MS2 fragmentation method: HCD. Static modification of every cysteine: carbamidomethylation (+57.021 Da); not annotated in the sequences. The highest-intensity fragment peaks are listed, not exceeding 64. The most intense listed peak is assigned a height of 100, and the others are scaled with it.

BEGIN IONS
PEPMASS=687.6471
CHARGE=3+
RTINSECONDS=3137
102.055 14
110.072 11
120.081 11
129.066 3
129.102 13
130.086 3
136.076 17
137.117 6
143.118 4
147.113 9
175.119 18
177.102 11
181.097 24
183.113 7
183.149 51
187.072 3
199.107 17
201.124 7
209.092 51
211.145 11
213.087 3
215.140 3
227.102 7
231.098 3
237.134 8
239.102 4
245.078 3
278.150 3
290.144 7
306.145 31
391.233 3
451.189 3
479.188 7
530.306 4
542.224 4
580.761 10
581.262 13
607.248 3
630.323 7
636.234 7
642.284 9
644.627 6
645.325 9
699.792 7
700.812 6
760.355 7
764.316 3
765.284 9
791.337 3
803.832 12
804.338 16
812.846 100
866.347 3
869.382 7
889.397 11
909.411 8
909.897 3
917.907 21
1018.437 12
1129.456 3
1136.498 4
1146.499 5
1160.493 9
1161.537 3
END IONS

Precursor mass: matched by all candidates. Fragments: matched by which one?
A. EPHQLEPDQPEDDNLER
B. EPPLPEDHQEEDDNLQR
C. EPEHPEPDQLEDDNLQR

B
Match counts for b and y ions: 3 for A, 14 for B and 7 for C.

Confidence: near certain, 99%
Identified fragments: a1 at 102.055 | imm(H) at 110.072 | y1 at 175.119 | internal-PL-28 at 183.149 | a2 at 199.107 | b2-18 at 209.092 | internal-PL at 211.145 | b2 at 227.102 | internal-ED at 245.078 | b3-18 at 306.145 | internal-PEDH at 479.188 | y4 at 530.306 | internal-PEDHQ at 607.248 | y10(2+) at 642.284 | y16(3+) at 644.627 | y5 at 645.325 | y11(2+) at 699.792 | y6 at 760.355 | y12(2+) at 764.316 | y13-18(2+) at 803.832 | y13-17(2+) at 804.338 | y13(2+) at 812.846 | y14(2+) at 869.382 | y7 at 889.397 | y15-17(2+) at 909.411 | y15(2+) at 917.907 | y8 at 1018.437 | y9-17 at 1129.456 | y9 at 1146.499